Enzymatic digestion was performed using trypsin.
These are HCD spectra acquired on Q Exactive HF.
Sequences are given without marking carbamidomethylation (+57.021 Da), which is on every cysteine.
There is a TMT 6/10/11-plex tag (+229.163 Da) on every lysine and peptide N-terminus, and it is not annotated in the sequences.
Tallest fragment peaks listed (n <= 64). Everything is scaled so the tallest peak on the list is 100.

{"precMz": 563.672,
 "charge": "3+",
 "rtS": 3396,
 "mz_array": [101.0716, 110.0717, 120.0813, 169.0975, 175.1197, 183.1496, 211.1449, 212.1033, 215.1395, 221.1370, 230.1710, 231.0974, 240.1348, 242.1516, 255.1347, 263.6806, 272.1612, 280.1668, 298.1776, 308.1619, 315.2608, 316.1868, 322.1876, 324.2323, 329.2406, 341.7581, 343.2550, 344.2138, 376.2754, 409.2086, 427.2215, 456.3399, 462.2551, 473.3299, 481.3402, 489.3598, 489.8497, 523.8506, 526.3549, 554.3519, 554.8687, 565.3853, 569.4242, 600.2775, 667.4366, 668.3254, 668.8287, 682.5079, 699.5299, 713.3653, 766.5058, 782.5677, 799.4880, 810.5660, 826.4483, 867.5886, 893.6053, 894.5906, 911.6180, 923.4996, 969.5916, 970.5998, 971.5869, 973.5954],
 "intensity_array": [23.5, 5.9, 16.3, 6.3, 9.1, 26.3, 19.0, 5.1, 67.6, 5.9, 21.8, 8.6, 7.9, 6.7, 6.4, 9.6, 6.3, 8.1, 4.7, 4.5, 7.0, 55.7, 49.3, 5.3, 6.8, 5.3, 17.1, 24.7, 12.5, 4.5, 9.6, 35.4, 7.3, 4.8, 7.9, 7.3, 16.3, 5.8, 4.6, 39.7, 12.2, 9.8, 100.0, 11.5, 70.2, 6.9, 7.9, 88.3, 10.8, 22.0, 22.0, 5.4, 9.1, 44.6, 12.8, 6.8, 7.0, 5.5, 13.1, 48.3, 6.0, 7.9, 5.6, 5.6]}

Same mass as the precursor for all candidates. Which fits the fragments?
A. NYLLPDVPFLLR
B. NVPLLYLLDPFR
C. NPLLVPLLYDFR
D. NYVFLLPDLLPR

C, i.e. NPLLVPLLYDFR.

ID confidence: 0.99
Annotation: 120.0813 = immonium F, 175.1197 = y(1), 230.1710 = intact tag, 322.1876 = y(2), 344.2138 = b(1), 462.2551 = y(7)(2+), 526.3549 = a(3), 554.3519 = b(3), 600.2775 = y(4), 667.4366 = b(4), 713.3653 = y(5), 766.5058 = b(5), 826.4483 = y(6), 923.4996 = y(7)